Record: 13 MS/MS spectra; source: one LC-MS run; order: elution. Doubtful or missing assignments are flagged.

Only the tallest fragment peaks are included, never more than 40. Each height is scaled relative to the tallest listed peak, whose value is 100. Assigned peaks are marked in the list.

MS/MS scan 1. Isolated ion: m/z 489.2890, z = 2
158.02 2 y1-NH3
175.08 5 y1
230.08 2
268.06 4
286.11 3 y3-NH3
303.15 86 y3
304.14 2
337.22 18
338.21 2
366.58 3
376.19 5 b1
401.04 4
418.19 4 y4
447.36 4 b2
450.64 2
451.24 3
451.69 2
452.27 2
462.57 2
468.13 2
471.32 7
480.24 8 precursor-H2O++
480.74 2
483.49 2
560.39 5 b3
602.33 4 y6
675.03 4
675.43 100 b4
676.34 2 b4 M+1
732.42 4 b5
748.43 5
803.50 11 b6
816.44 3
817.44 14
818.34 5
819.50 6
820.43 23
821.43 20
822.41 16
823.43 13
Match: (+304.21)-AALDGAR
Posterior probability: 70%
Alternatives: (+304.21)-AAIDGAR, 15%
I/L variants: identical fragment masses.
Measured neutral mass: 976.563 Da

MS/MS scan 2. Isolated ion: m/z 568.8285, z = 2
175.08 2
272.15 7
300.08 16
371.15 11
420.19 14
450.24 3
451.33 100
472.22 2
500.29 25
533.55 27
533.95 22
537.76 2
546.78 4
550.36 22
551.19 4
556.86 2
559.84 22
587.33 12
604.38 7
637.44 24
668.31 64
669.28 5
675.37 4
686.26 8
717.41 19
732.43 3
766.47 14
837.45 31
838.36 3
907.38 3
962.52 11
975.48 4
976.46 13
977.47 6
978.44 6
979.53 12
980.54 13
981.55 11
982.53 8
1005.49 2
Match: none found
Measured neutral mass: 1135.642 Da

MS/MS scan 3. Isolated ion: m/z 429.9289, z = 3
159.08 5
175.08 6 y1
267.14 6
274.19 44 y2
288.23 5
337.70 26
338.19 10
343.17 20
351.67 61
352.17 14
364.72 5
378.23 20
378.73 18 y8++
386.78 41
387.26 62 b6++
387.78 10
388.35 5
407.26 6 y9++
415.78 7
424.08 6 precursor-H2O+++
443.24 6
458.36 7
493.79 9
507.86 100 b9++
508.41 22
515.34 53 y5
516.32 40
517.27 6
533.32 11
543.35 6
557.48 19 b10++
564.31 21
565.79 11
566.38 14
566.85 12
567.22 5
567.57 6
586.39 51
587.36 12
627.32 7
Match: (+304.21)-GIGPGSAVAVR
Posterior probability: 75%
Alternatives: none
Measured neutral mass: 1286.765 Da

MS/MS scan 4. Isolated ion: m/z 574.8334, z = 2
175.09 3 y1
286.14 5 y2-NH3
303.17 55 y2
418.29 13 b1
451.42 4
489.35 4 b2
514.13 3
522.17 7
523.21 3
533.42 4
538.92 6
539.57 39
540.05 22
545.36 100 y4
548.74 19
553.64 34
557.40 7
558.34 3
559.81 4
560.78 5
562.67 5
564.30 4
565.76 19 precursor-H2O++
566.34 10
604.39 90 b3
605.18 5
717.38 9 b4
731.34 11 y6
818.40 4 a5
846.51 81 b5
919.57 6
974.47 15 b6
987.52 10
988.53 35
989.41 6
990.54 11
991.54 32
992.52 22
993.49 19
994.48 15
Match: (+304.21)-LADLEQR
Posterior probability: 90%
Alternatives: none
Elemental formula: C43[13C]7H86N12[15N]2O16
Explained intensity: 55%
Measured neutral mass: 1147.652 Da
Order not shown by the fragments: none

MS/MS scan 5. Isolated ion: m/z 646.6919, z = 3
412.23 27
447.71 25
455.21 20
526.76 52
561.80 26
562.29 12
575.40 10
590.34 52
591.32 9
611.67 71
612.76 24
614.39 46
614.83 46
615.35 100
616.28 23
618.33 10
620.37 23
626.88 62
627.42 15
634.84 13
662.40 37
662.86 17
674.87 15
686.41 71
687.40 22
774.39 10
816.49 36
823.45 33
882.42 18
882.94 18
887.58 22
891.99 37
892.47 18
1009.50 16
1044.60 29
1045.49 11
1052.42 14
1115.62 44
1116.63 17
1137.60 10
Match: unassigned
Measured neutral mass: 1937.054 Da

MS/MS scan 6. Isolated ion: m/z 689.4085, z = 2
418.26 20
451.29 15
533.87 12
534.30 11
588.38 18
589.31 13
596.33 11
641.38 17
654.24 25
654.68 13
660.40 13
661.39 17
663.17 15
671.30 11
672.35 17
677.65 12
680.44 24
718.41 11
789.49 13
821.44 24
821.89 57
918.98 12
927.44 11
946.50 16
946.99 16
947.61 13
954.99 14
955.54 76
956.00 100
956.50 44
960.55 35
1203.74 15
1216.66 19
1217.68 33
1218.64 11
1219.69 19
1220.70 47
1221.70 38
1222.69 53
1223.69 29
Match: no confident match
Measured neutral mass: 1376.802 Da

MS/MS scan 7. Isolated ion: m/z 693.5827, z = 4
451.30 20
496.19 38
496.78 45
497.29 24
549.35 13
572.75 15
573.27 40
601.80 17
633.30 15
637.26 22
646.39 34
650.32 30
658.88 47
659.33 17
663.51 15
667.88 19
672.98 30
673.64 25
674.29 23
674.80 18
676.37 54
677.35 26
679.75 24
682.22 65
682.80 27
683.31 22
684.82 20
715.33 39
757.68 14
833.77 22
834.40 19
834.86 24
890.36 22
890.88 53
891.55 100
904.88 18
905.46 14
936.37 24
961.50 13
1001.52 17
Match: no reliable match
Measured neutral mass: 2770.302 Da

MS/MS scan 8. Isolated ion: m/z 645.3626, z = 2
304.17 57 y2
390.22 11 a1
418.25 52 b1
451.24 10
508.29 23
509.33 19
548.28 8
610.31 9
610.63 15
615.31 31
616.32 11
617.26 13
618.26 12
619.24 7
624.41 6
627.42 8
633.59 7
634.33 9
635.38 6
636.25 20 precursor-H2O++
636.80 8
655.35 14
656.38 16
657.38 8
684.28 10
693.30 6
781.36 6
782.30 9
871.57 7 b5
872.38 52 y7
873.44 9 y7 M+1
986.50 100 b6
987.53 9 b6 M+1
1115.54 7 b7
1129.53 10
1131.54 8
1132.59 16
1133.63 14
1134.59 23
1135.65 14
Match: (+304.21)-LPGWLDER
Posterior probability: 55%
Alternatives: none
Measured neutral mass: 1288.711 Da

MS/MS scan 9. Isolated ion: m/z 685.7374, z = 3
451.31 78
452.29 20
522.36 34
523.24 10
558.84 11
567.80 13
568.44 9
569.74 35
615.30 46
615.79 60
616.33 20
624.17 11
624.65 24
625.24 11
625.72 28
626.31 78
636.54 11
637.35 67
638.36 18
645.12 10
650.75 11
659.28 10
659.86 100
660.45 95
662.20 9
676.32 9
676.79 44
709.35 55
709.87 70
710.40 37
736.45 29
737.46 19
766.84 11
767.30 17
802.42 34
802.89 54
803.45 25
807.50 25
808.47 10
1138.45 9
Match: not identified
Measured neutral mass: 2054.190 Da

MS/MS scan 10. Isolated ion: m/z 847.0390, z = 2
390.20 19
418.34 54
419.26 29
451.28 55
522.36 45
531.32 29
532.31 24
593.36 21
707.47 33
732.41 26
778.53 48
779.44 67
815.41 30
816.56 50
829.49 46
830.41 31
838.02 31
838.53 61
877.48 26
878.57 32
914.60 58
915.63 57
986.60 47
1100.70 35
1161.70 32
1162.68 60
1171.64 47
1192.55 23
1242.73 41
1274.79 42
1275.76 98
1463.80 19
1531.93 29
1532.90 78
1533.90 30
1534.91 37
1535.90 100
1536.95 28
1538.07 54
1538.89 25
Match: unidentified
Measured neutral mass: 1692.063 Da

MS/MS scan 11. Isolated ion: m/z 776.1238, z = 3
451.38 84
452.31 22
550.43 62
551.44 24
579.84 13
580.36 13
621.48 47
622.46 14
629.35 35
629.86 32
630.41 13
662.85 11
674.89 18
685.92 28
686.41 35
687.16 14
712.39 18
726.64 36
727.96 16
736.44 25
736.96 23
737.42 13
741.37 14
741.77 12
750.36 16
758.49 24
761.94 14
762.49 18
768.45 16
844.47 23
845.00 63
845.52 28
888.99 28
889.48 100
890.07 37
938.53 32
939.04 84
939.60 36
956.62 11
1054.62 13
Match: no reliable match
Measured neutral mass: 2325.350 Da

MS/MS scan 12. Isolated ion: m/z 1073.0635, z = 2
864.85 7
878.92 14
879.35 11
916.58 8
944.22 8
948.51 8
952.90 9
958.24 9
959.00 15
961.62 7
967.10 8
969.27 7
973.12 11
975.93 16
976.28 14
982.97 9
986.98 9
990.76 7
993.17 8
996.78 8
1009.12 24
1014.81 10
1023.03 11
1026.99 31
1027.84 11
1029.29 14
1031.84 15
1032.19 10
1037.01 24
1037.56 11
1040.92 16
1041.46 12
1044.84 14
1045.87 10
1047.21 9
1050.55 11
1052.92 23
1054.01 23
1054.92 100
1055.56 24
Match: unidentified
Measured neutral mass: 2144.112 Da

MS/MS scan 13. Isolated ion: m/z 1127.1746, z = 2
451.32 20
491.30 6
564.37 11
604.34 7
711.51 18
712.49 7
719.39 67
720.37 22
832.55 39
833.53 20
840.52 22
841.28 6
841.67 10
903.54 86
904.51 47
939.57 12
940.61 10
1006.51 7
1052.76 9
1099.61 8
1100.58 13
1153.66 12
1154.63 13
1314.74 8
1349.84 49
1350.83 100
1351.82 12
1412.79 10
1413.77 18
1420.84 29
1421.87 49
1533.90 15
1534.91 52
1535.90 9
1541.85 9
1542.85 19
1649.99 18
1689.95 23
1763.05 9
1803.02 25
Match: none found
Measured neutral mass: 2252.335 Da

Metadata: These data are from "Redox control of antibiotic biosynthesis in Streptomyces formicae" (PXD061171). The sample was prepared from Streptomyces formicae. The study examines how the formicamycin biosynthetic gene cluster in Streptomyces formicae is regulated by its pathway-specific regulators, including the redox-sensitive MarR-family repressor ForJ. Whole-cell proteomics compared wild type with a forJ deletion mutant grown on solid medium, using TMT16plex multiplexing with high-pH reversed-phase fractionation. Conditions of this sample: material: whole-cell biomass; medium: SFM agar; time: 5 days growth. The proteins underwent trypsin digestion. Instrument and fragmentation method: Orbitrap Eclipse, CID. Fragment tolerance: 0.5 m/z.